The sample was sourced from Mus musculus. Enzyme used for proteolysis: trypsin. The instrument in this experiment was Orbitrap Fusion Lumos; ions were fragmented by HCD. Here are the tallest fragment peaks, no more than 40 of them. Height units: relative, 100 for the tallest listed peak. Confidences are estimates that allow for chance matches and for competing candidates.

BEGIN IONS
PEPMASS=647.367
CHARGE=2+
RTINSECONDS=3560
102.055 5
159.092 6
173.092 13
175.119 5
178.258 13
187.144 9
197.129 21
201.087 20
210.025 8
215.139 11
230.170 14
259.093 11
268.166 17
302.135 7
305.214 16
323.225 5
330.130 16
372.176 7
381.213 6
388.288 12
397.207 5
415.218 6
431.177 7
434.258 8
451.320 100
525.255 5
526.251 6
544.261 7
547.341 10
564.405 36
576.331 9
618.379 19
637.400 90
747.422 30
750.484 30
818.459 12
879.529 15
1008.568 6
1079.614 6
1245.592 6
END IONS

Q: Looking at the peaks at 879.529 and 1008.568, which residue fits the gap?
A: The observed gap, 129.039, agrees with the residue mass of glutamate (E), 129.043.

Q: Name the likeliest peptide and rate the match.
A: LTAEELWK[TMTpro]
Probability: 0.90

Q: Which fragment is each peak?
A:
ion	m/z
imm(E)	102.055
imm(W)	159.092
internal TA	173.092
a2	187.144
b2-H2O	197.129
internal AE	201.087
b2	215.139
internal EE	259.093
b3-H2O	268.166
internal TAE	302.135
cleaved tag	305.214
internal AEE	330.130
internal EEL	372.176
b4-H2O	397.207
b4	415.218
internal TAEE	431.177
y1	451.320
b5-H2O	526.251
b5	544.261
y2	637.400
y3	750.484
y4	879.529
y5	1008.568
y6	1079.614